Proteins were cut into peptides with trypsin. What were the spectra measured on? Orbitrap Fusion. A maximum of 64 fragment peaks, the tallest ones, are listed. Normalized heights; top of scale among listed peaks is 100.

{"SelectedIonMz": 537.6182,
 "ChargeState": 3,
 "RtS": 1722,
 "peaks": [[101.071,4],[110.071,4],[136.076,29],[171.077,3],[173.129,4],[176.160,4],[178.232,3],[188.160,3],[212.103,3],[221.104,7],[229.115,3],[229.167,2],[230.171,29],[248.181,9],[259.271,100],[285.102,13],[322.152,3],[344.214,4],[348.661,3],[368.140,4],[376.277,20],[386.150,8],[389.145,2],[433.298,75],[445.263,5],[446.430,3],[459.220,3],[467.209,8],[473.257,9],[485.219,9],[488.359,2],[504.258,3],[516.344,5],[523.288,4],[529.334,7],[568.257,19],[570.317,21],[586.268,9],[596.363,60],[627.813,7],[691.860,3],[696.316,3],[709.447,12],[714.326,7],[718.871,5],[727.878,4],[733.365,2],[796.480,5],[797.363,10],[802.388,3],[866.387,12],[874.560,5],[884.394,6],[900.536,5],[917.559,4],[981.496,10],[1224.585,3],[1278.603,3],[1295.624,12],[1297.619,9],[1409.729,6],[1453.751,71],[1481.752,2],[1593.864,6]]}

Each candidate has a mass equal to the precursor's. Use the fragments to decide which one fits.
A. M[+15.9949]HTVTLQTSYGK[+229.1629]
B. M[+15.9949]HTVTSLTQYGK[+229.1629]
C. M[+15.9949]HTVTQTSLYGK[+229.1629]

It's C: M[+15.9949]HTVTQTSLYGK[+229.1629].

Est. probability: 0.99
Assigned peaks:
| m/z | ion |
|---|---|
| 376.277 | y1 |
| 433.298 | y2 |
| 596.363 | y3 |
| 709.447 | y4 |
| 796.480 | y5 |
| 285.102 | b2 |
| 386.150 | b3 |
| 485.219 | b4 |
| 586.268 | b5 |
| 714.326 | b6 |
| 221.104 | b2-CH4SO |
| 322.152 | b3-CH4SO |
| 368.140 | b3-H2O |
| 467.209 | b4-H2O |
| 568.257 | b5-H2O |
| 696.316 | b6-H2O |
| 348.661 | b6-H2O++ |
| 797.363 | b7-H2O |
| 884.394 | b8-H2O |
| 101.071 | immonium Q |
| 110.071 | immonium H |
| 136.076 | immonium Y |
| 230.171 | cleaved tag |